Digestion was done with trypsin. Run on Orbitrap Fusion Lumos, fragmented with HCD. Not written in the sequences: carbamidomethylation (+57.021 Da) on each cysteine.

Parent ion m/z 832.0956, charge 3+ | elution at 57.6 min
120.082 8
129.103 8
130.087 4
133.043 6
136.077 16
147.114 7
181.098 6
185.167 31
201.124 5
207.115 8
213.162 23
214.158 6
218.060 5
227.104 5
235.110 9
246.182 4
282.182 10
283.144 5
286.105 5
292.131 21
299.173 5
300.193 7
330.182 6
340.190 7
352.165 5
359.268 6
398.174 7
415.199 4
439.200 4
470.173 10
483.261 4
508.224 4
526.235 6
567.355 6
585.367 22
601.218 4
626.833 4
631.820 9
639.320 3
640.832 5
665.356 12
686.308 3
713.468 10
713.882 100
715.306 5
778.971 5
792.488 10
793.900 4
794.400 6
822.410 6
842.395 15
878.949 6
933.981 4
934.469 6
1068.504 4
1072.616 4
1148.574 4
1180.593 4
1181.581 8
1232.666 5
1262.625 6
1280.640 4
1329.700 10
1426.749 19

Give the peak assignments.
imm F 120.082 | y1-H2O 129.103 | y1-NH3 130.087 | imm C(cam) 133.043 | imm Y 136.077 | y1 147.114 | a2 185.167 | int. LS 201.124 | int. SF-CO 207.115 | b2 213.162 | int. GC 218.060 | int. PE 227.104 | int. SF 235.110 | y2 246.182 | b3-H2O 282.182 | int. YQ 292.131 | int. QIG 299.173 | b3 300.193 | int. PEL 340.190 | y3 359.268 | int. SFY 398.174 | int. FYQ 439.200 | int. PPCD 470.173 | int. SFYQ 526.235 | y5-H2O 567.355 | y5 585.367 | int. PPCDM 601.218 | y11 2+ 665.356 | y6 713.468 | y12 2+ 713.882 | y13 2+ 793.900 | y13 2+ M+1 794.400 | y14 2+ 822.410 | y15 2+ 878.949 | y16-H2O 2+ 933.981 | y16-NH3 2+ 934.469 | b18 2+ 1068.504 | y9 1072.616 | b11 1262.625 | y11 1329.700 | y12 1426.749

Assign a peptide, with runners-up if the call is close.
VLSFYQIGCPPCDMIKPELVK
Estimated confidence: confident, 99%
Alternatives: -

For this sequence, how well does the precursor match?
The calculated m/z equals 832.0896; accordingly, the error equals +7.2 ppm.